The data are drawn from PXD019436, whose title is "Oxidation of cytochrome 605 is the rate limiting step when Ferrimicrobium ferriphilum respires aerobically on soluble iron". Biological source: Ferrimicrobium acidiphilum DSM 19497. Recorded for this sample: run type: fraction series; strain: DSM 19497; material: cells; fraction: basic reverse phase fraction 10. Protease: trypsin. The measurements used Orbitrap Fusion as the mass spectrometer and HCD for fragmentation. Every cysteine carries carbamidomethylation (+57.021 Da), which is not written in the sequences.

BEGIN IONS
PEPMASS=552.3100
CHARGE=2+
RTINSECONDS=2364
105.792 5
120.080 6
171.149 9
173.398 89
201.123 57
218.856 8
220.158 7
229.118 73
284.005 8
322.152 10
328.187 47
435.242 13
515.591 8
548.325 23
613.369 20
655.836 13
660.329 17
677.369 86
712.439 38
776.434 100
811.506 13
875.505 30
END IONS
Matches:
1. DLVVELLM(+15.99)R (99%)
Theoretical neutral mass: 1102.6056 Da
Error: -0.2 ppm
Cleavages seen: 6 of 8
Source protein: Lipoprotein-releasing system ATP-binding protein LolD (lolD, A0A0D8FTW8)
Location: 183-191
Residues the ladder does not order: D1-L2, M8-R9
Ions assigned:
776.43 → y6
677.37 → y5
229.12 → b2
201.12 → a2
328.19 → b3
712.44 → y6-CH4SO
875.51 → y7
548.33 → y4
613.37 → y5-CH4SO
660.33 → y5-NH3
435.24 → y3
811.51 → y7-CH4SO
322.15 → y2